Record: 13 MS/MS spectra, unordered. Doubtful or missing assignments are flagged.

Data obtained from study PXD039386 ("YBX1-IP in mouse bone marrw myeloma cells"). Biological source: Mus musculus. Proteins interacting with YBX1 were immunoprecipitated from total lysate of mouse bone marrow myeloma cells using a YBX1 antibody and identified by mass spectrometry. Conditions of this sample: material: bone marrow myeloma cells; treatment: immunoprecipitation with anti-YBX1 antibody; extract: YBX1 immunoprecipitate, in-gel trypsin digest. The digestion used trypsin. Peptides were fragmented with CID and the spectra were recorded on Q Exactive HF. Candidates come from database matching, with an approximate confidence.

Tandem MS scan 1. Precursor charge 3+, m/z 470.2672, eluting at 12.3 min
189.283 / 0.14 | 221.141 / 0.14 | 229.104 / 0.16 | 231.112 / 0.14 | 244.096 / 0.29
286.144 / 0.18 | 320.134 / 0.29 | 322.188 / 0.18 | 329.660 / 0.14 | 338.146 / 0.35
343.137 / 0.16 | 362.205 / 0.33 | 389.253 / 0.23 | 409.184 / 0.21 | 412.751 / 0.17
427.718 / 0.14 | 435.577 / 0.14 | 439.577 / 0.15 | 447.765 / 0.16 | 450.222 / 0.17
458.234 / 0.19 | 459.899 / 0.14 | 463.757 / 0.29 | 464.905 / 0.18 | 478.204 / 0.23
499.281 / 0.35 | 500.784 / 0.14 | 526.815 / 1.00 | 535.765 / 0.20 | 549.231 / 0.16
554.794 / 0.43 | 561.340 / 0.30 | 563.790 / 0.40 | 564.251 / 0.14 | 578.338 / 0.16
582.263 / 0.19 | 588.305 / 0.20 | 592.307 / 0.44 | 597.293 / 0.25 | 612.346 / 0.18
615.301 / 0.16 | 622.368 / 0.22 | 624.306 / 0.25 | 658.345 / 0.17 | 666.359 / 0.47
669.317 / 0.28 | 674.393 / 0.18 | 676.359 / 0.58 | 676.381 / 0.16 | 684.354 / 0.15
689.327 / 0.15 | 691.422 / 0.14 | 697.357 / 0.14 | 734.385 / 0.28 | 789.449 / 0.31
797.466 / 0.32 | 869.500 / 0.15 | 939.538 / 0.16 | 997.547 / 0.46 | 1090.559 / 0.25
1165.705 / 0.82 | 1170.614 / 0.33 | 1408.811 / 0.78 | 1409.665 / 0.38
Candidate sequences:
- DQLLAAK[Carbamidomethyl]HIQSK (50%)
Fragment assignments:
  362.205 y(3) +QSK
  939.538 y(8)
  526.815 y(9) 2+ +L
  1165.705 y(10) +L
  244.096 b(2) +DQ
  612.346 b(6)
  797.466 b(7) +K[Carbamidomethyl]

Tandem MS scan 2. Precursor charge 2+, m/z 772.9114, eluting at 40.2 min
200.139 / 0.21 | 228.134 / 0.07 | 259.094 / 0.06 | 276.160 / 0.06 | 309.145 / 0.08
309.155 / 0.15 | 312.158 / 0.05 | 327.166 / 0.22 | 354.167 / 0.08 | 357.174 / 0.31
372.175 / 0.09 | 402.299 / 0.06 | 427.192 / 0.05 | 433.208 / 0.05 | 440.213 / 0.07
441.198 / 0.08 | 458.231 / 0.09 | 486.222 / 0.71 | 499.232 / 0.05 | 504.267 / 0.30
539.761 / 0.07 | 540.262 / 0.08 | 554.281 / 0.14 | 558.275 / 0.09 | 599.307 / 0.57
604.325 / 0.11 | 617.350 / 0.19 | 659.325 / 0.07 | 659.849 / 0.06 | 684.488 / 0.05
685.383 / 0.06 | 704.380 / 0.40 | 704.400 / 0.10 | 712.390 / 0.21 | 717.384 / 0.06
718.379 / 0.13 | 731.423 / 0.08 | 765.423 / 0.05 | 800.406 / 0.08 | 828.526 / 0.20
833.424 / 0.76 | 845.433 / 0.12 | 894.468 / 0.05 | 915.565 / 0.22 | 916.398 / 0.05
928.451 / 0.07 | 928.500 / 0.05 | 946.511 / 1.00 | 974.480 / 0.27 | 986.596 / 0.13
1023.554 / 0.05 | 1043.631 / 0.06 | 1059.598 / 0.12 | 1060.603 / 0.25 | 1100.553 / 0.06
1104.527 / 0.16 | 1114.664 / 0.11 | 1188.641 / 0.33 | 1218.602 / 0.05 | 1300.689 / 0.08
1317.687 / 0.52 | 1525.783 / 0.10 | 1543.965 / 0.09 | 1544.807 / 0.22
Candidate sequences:
- [Carbamidomethyl]-AVEELLESLDLEK (75%)
Fragment assignments:
  276.160 y(2) +EK
  504.267 y(4) +DL
  617.350 y(5) +L
  704.380 y(6) +S
  833.424 y(7) +E
  946.511 y(8) +L
  1059.598 y(9) +L
  1188.641 y(10) +E
  1317.687 y(11) +E
  228.134 b(2) +[Carbamidomethyl]-AV
  357.174 b(3) +E
  486.222 b(4) +E
  599.307 b(5) +L
  712.390 b(6) +L
  928.451 b(8) +ES
  928.500 y(8)-H2O
  1023.554 b(9)-H2O
  200.139 a(2)
  1544.807 prec
  259.094 EE internal
  354.167 EEL-H2O internal
  372.175 EEL internal

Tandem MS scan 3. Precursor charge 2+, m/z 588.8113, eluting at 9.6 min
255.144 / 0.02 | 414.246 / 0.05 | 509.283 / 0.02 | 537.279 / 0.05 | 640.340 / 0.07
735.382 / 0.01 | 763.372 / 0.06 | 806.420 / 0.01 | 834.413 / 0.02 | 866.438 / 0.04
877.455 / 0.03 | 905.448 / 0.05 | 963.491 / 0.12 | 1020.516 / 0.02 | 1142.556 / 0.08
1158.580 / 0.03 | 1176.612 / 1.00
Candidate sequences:
- [Carbamidomethyl]-RPPEPEAAPR (70%)
Fragment assignments:
  414.246 y(4)
  640.340 y(6) +PE
  866.438 y(8) +PE
  963.491 y(9) +P
  537.279 b(4)
  763.372 b(6) +PE
  834.413 b(7) +A
  905.448 b(8) +A
  255.144 y(2)-NH3
  509.283 a(4)
  735.382 a(6)
  806.420 a(7)
  877.455 a(8)
  1176.612 prec

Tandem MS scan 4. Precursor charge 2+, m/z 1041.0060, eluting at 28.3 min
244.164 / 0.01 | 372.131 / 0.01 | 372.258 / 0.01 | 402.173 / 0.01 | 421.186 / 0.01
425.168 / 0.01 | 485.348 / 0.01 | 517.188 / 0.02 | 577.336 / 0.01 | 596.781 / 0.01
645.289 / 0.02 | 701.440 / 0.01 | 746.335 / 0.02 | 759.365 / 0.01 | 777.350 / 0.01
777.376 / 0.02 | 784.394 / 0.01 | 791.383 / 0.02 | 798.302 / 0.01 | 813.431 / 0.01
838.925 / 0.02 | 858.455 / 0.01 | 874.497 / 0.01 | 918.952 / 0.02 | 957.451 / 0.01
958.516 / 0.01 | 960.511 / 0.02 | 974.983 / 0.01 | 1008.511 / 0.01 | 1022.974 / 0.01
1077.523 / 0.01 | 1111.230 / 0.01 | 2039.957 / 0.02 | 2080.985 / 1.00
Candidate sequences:
- DESGQVFIC[Carbamidomethyl]SQEESIKPK (90%)
Fragment assignments:
  244.164 y(2) +PK
  372.258 y(3) +K
  485.348 y(4) +I
  958.516 y(8)
  918.952 y(16) 2+
  517.188 b(5)
  813.431 y(7)-NH3
  974.983 y(17)-NH3 2+
  2080.985 prec

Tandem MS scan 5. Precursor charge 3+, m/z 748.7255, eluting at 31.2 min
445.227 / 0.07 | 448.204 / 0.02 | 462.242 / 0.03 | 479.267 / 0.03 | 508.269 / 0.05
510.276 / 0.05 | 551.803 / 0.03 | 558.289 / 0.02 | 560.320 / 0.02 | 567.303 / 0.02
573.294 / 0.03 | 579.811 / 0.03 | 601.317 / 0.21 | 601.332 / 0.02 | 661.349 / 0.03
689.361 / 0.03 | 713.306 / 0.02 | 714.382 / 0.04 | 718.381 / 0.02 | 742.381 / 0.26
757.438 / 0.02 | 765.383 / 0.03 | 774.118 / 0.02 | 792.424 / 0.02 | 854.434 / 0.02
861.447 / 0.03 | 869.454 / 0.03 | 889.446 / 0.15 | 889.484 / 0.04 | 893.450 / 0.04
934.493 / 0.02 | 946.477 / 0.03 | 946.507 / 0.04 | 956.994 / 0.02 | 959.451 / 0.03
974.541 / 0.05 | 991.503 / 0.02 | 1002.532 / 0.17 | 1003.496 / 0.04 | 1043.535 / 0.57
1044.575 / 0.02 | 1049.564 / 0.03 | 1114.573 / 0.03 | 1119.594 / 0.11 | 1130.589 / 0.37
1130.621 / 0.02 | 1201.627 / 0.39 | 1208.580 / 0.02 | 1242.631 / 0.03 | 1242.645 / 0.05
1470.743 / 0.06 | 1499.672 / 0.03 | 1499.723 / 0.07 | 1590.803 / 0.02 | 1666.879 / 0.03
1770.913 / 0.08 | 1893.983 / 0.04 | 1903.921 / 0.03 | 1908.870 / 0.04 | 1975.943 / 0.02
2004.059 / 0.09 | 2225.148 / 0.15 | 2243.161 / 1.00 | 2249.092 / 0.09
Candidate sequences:
- [Carbamidomethyl]-FFRPHFLQAPGDLTVQEGK (70%)
Fragment assignments:
  661.349 y(6)
  946.477 y(9) +GDL
  1043.535 y(10) +P
  1114.573 y(11) +A
  1242.631 y(12) +Q
  508.269 b(3) +[Carbamidomethyl]-FFR
  742.381 b(5) +PH
  889.446 b(6) +F
  445.227 b(6) 2+
  1002.532 b(7) +L
  1130.589 b(8) +Q
  1201.627 b(9) +A
  601.317 b(9) 2+
  1893.983 b(16)-H2O
  714.382 a(5)
  861.447 a(6)
  974.541 a(7)

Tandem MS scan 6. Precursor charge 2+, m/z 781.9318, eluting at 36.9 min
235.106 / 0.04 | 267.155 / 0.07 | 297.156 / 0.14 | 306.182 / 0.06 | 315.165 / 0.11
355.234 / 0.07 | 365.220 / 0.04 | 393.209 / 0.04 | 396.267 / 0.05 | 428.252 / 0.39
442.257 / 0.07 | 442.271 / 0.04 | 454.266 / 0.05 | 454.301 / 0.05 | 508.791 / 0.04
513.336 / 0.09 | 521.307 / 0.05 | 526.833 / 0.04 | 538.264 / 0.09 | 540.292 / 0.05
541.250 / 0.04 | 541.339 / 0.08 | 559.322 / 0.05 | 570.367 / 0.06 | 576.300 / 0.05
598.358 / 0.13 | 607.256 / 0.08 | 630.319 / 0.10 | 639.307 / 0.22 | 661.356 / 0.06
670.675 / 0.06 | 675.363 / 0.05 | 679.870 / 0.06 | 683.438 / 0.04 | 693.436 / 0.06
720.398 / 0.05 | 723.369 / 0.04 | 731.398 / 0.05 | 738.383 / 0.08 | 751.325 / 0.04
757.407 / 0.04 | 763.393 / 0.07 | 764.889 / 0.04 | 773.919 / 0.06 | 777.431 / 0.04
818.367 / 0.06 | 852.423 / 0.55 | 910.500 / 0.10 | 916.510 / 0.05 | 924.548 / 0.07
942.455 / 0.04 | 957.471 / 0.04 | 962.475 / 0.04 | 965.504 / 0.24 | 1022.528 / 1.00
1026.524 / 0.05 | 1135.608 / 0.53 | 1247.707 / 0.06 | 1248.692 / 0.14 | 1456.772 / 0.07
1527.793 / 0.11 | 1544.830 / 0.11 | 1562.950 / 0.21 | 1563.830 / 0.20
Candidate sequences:
- VSQLLGINVTDFTR (75%)
Fragment assignments:
  538.264 y(4)
  639.307 y(5) +T
  738.383 y(6) +V
  852.423 y(7) +N
  965.504 y(8) +I
  1022.528 y(9) +G
  1135.608 y(10) +L
  1248.692 y(11) +L
  315.165 b(3) +VSQ
  428.252 b(4) +L
  541.339 b(5) +L
  598.358 b(6) +G
  924.548 b(9) +INV
  679.870 y(12)-H2O 2+
  297.156 b(3)-H2O
  693.436 b(7)-H2O
  355.234 QLL internal

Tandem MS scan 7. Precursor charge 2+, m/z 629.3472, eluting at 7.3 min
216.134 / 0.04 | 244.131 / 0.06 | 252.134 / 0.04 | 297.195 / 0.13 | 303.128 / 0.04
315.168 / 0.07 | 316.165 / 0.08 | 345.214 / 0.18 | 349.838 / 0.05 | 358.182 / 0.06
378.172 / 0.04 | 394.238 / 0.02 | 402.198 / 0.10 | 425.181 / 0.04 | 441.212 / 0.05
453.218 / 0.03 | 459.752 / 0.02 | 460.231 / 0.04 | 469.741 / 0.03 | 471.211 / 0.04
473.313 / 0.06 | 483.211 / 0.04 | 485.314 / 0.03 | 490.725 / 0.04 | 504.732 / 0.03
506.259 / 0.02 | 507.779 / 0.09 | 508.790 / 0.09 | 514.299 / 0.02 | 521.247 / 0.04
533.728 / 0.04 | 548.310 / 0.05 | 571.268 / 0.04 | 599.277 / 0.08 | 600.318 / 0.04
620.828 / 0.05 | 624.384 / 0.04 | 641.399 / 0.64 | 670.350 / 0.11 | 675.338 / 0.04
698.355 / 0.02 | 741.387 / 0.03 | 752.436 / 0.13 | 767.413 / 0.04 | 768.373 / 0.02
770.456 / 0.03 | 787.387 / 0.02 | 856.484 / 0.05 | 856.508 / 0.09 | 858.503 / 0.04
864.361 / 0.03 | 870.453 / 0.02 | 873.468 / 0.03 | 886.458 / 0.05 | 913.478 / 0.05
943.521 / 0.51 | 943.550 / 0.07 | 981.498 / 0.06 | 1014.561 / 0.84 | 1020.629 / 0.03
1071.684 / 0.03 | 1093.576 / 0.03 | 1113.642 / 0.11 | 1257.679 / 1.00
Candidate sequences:
- [Carbamidomethyl]-SVASSQPAKPTK (70%)
Fragment assignments:
  345.214 y(3) +PTK
  473.313 y(4) +K
  641.399 y(6) +PA
  856.484 y(8) +SQ
  943.521 y(9) +S
  1014.561 y(10) +A
  507.779 y(10) 2+
  1113.642 y(11) +V
  244.131 b(2) +[Carbamidomethyl]-SV
  315.168 b(3) +A
  402.198 b(4) +S
  913.478 b(9)
  752.436 y(7)-NH3
  548.310 y(11)-H2O 2+
  471.211 b(5)-H2O
  599.277 b(6)-H2O
  1093.576 b(11)-H2O
  216.134 a(2)
  620.828 prec-NH3 2+
  1257.679 prec
  297.195 PAK internal
  303.128 SSQ internal

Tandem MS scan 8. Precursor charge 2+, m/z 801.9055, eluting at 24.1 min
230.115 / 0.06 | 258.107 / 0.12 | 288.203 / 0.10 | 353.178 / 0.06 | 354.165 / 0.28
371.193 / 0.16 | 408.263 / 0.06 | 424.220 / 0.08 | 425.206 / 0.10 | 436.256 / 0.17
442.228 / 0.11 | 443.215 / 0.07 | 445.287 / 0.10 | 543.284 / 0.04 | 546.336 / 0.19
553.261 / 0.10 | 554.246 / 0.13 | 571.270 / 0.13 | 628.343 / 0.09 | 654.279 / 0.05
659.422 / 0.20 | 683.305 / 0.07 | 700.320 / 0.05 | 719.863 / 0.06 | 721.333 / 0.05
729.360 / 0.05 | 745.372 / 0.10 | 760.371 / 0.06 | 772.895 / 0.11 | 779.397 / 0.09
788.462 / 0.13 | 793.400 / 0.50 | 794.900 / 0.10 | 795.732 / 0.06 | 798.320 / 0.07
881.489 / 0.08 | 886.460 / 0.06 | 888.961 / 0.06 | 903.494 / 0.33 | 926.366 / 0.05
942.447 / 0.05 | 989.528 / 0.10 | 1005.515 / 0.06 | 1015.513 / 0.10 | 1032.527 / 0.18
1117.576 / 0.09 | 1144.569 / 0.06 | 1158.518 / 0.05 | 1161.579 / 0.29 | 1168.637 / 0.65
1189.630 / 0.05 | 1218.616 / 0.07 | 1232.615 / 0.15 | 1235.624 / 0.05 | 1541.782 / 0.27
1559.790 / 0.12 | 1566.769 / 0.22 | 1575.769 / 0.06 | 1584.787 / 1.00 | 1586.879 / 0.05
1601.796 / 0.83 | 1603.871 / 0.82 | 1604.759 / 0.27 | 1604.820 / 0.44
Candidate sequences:
- QELAEEDELTR[Deamidated]IR (90%)
Fragment assignments:
  288.203 y(2) +IR
  445.287 y(3) +R[Deamidated]
  546.336 y(4) +T
  659.422 y(5) +L
  788.462 y(6) +E
  903.494 y(7) +D
  1032.527 y(8) +E
  1161.579 y(9) +E
  1232.615 y(10) +A
  258.107 b(2) +QE
  371.193 b(3) +L
  442.228 b(4) +A
  571.270 b(5) +E
  700.320 b(6) +E
  1158.518 b(10)
  886.460 y(7)-NH3
  1015.513 y(8)-NH3
  1144.569 y(9)-NH3
  729.360 y(12)-NH3 2+
  353.178 b(3)-H2O
  354.165 b(3)-NH3
  424.220 b(4)-H2O
  425.206 b(4)-NH3
  553.261 b(5)-H2O
  554.246 b(5)-NH3
  798.320 b(7)-NH3
  926.366 b(8)-H2O
  230.115 a(2)
  793.400 prec-NH3 2+
  443.215 ELAE internal

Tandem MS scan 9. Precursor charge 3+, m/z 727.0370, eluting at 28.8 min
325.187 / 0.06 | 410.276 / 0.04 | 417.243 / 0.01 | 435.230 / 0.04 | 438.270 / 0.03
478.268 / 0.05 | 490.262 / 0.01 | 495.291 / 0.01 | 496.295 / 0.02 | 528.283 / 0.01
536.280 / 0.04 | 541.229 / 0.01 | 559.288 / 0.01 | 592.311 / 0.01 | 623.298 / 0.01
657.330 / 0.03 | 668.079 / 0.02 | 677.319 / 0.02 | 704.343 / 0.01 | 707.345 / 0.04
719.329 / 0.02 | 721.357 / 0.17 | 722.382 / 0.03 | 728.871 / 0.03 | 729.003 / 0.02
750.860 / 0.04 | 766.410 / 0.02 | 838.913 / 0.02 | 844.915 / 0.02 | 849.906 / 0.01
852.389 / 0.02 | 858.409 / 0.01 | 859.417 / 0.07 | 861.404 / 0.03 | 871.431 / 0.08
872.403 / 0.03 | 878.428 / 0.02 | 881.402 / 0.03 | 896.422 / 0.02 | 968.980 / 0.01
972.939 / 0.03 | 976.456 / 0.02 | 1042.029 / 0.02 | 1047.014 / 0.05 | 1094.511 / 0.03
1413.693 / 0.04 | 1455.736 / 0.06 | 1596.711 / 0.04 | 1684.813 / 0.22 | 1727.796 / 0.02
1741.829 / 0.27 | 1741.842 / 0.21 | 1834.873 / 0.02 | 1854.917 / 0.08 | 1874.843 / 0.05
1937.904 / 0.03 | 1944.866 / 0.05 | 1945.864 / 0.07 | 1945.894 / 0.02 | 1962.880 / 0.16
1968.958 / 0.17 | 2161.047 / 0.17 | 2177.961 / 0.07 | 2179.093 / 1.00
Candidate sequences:
- PINLGPSSPNTEIHWTPYR (99%)
Fragment assignments:
  435.230 y(3) +PYR
  536.280 y(4) +T
  859.417 y(6) +HW
  1413.693 y(11)
  707.345 y(11) 2+
  750.860 y(12) 2+ +S
  1684.813 y(14) +PS
  1741.829 y(15) +G
  871.431 y(15) 2+
  1854.917 y(16) +L
  1968.958 y(17) +N
  325.187 b(3) +PIN
  438.270 b(4) +L
  495.291 b(5) +G
  766.410 b(8) +PSS
  704.343 y(5)-H2O
  976.456 y(17)-NH3 2+
  478.268 b(5)-NH3
  410.276 a(4)
  721.357 prec-NH3 3+
  2179.093 prec

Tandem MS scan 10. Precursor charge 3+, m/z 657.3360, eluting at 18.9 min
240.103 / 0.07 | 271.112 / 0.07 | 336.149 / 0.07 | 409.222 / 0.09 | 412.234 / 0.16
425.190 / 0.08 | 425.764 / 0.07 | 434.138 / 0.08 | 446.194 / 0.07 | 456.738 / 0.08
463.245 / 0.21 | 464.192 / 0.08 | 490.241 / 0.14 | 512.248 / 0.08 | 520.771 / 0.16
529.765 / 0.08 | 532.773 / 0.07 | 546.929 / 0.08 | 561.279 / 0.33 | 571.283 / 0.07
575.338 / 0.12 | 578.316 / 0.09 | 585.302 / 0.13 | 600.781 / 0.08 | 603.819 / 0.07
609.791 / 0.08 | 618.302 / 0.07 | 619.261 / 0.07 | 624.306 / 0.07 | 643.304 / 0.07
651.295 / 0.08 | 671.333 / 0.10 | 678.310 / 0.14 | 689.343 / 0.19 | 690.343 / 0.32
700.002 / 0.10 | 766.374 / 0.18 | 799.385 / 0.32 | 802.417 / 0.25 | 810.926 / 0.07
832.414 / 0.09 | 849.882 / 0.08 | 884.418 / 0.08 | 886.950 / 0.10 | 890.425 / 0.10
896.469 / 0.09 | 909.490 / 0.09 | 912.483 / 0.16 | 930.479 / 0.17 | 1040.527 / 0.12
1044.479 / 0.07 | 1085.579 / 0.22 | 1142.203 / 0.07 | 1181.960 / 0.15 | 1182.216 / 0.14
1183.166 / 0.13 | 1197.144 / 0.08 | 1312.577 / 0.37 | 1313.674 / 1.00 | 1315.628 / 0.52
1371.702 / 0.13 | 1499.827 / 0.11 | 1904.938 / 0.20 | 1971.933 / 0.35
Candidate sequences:
- [Glu->pyro-Glu]-EQHLAQLQQLQQMHQK (60%)
Fragment assignments:
  412.234 y(3) +HQK
  671.333 y(5) +QM
  799.385 y(6) +Q
  912.483 y(7) +L
  456.738 y(7) 2+
  1040.527 y(8) +Q
  520.771 y(8) 2+
  240.103 b(2) +[Glu->pyro-Glu]-EQ
  490.241 b(4) +HL
  561.279 b(5) +A
  689.343 b(6) +Q
  802.417 b(7) +L
  930.479 b(8) +Q
  529.765 b(9) 2+ +Q
  512.248 y(8)-NH3 2+

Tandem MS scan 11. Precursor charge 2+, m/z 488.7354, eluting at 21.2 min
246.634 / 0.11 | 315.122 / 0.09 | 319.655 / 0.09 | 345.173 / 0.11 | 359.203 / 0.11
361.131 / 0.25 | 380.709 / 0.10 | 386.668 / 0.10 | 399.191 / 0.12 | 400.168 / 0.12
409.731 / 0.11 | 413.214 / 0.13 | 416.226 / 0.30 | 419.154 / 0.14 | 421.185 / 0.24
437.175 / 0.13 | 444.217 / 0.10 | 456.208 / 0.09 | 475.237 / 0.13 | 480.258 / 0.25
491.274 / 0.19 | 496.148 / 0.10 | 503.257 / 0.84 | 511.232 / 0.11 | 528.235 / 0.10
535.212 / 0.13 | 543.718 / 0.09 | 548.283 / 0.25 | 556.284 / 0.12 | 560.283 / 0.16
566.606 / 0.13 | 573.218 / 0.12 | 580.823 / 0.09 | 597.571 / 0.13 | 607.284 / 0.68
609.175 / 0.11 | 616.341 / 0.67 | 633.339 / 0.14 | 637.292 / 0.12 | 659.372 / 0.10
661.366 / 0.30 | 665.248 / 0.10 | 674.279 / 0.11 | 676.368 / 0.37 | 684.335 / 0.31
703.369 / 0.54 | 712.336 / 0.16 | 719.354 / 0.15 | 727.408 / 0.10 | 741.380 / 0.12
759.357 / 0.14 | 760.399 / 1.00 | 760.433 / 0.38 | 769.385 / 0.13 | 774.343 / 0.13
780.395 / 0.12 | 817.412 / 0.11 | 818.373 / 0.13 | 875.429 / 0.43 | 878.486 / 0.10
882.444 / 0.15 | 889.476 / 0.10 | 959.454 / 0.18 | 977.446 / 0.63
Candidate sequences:
- TDGSLSGPSR (99%)
Fragment assignments:
  359.203 y(3) +PSR
  416.226 y(4) +G
  503.257 y(5) +S
  616.341 y(6) +L
  703.369 y(7) +S
  760.399 y(8) +G
  380.709 y(8) 2+
  875.429 y(9) +D
  361.131 b(4)
  399.191 y(4)-NH3
  456.208 b(5)-H2O

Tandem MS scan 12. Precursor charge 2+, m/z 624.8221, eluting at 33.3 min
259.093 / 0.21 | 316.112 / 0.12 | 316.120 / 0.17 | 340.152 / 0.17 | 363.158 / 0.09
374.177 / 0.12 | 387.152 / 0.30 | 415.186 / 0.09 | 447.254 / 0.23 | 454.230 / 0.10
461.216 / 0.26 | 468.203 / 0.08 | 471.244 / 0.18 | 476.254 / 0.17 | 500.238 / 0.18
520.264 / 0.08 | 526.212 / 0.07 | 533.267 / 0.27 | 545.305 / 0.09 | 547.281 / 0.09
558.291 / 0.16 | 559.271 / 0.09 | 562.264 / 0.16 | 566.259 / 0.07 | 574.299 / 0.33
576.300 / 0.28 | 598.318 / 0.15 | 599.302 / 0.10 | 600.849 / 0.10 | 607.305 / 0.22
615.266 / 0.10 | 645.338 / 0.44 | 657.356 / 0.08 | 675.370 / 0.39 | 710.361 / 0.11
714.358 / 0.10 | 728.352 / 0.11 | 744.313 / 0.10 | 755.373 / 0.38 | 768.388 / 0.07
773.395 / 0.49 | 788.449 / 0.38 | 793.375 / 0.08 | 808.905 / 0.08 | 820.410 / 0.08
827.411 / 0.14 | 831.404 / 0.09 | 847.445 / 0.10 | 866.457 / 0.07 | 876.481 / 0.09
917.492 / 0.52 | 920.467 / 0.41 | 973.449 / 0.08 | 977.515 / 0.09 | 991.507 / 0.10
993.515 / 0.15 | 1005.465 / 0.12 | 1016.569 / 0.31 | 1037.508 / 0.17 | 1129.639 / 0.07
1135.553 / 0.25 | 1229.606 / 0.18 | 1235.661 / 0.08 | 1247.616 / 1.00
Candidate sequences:
- LGSAFQAISHAF (99%)
Fragment assignments:
  374.177 y(3) +HAF
  461.216 y(4) +S
  574.299 y(5) +I
  645.338 y(6) +A
  773.395 y(7) +Q
  920.467 y(8) +F
  991.507 y(9) +A
  1135.553 y(11) +GS
  476.254 b(5)
  755.373 y(7)-H2O
  559.271 y(11)-H2O 2+

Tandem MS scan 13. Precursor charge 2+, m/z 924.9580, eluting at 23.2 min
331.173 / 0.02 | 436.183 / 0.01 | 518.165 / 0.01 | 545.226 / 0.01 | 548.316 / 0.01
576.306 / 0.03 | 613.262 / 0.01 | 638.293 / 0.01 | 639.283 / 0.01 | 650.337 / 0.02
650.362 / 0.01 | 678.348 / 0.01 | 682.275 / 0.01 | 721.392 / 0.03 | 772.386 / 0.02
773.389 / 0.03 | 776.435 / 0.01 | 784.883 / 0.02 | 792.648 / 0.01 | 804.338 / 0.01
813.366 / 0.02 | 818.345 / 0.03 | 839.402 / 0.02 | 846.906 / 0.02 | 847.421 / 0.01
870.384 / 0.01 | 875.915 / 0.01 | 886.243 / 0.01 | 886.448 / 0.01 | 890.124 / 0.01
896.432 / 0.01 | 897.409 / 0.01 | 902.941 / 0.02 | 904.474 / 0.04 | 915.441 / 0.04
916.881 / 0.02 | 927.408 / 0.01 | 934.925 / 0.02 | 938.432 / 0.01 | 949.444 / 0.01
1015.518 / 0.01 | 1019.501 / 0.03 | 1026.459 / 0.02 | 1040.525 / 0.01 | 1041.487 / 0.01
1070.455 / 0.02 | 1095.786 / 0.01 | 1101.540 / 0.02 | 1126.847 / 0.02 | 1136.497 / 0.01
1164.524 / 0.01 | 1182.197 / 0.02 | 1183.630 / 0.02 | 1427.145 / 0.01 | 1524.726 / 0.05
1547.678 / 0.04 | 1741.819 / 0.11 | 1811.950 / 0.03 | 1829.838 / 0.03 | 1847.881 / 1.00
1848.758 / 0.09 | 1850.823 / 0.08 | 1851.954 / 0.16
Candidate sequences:
- [Carbamidomethyl]-VPAPEVASGPDPEEEIR (40%)
Fragment assignments:
  772.386 y(6)
  1041.487 y(9) +GPD
  1524.726 y(14)
  846.906 y(16) 2+ +PA
  721.392 b(7)
  870.384 y(7)-NH3